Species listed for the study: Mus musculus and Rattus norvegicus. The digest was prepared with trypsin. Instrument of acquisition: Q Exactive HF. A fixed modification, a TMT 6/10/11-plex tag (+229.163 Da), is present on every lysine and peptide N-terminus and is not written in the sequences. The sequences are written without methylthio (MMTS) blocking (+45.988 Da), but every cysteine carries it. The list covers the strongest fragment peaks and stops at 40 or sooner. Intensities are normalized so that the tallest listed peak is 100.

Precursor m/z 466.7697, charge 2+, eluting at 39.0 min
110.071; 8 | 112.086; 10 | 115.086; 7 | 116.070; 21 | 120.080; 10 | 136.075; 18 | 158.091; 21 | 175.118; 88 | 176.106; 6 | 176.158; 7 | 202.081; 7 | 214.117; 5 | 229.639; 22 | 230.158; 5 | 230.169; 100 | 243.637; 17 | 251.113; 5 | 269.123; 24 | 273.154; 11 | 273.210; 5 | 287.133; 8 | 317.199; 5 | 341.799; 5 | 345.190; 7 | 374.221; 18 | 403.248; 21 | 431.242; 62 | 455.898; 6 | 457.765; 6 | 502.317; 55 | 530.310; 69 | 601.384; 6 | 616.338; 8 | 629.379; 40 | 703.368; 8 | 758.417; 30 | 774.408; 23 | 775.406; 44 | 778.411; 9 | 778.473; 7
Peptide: SGGVVER, 0.98
PTMs: only the fixed ones; Chemical formula: C36[13C]4H70N11[15N]O13; Theoretical neutral mass: 931.5290 Da; Backbone bonds with an ion: 6 of 6; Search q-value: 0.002; Protein match: Polyribonucleotide 5'-hydroxyl-kinase Clp1 (Clp1, Q99LI9); Residues: 282-288; Measured neutral mass: 931.525 Da
Ions assigned:
mz,ion
112.086,Imm-R-NH3
158.091,y_1-NH3
175.118,y_1
214.117,internal-GGV
230.169,tag ion
287.133,y_2-NH3
317.199,b_1
374.221,b_2
403.248,a_3
431.242,b_3
457.765,precursor-H2O(2+)
502.317,a_4
530.310,b_4
601.384,a_5
616.338,y_6
629.379,b_5
758.417,b_6